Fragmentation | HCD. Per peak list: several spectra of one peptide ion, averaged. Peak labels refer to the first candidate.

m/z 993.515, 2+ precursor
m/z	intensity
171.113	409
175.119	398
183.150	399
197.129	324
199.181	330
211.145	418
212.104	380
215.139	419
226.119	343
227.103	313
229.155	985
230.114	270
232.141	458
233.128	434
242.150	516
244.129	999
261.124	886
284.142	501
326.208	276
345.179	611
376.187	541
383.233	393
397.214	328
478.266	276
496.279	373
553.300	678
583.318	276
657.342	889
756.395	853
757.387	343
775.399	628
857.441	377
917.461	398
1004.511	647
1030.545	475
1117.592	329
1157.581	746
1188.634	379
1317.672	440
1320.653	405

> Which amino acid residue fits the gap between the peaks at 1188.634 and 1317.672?
For a gap of 129.038, the match is glutamate (E), with residue mass 129.043.

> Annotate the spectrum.
756.40 (y6+), 1004.51 (y8+), 242.15 (b3+), 1317.67 (y11+), 171.11 (b2+), 1188.63 (y10+), 857.44 (y7+), 496.28 (y4+), 757.39 (y6+ isotope), 1117.59 (y9+), 478.27 (y4-H2O+)

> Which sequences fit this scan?
* GIAADQLEAIFTPYFTTK | very high, 99%